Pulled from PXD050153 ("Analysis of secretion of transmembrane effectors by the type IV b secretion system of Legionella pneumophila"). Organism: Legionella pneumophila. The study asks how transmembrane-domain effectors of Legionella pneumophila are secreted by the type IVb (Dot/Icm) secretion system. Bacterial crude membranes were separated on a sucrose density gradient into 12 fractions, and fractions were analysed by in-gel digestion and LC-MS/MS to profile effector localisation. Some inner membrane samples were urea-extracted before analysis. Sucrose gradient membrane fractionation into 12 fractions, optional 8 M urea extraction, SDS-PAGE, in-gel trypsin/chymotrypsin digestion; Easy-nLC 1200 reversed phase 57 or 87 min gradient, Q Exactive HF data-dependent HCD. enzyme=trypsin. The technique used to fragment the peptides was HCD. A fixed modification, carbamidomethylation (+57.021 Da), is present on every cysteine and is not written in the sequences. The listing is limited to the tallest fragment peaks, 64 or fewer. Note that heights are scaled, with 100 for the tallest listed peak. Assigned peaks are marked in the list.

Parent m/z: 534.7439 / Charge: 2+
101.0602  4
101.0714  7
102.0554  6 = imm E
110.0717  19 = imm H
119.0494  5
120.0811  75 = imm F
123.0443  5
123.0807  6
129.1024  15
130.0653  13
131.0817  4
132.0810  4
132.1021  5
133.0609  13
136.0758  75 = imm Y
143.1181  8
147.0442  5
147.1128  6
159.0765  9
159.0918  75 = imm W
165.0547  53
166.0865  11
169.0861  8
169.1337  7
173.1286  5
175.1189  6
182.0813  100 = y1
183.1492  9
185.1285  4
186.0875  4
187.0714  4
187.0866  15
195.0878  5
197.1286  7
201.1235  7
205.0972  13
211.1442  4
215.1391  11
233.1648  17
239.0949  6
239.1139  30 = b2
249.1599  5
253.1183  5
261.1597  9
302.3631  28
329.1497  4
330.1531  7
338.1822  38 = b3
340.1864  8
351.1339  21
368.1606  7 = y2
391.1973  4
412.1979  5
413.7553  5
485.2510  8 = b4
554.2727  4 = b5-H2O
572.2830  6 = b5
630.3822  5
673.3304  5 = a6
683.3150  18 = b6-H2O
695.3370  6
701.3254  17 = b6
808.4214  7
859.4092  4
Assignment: THVFSEWY (secure, 99%)
Chemical formula: C52H65N11O14
Calculated mass: 1067.4712 Da
Share of listed intensity explained: 53%
Species: Legionella pneumophila
Observed mass: 1067.473 Da
Cleavage: one end was not made by the enzyme
Stretches of unproven order: T1-H2